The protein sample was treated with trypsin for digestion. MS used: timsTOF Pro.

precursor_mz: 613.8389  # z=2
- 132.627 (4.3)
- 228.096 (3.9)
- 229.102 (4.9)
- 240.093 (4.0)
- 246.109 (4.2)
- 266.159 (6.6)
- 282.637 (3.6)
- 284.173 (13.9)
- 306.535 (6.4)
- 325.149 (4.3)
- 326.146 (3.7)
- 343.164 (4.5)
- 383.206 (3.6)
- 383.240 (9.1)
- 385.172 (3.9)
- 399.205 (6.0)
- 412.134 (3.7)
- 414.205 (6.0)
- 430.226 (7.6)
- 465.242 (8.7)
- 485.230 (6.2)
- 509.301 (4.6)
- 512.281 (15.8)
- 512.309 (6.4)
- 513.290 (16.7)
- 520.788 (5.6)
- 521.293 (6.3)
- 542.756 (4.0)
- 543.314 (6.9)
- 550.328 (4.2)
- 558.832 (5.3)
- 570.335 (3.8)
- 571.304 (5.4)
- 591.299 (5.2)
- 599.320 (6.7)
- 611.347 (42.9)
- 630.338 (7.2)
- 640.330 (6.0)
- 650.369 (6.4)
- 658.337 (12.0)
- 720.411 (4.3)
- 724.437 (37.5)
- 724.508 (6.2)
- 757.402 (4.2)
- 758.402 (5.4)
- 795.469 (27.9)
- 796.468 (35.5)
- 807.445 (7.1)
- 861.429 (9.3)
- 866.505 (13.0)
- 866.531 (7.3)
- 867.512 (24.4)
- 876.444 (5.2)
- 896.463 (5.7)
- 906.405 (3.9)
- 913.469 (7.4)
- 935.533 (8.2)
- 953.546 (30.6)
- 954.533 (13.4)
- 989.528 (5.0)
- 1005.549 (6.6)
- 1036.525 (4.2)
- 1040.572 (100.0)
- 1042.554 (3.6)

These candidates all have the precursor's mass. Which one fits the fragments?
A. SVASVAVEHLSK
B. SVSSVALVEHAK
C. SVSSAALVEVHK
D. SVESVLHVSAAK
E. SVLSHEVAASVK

C, sequence SVSSAALVEVHK.

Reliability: near certain
Explained peaks: 284.173 (y2), 383.240 (y3), 512.281 (y4), 611.347 (y5), 724.437 (y6), 795.469 (y7), 866.505 (y8), 953.546 (y9), 1040.572 (y10), 520.788 (y10 2+), 570.335 (y11 2+), 266.159 (y2-H2O), 935.533 (y9-H2O), 343.164 (b4-H2O), 414.205 (b5-H2O), 485.230 (b6-H2O), 228.096 (internal-SSA-H2O), 246.109 (internal-SSA), 465.242 (internal-VEVH), 521.293 (y10 2+ iso1)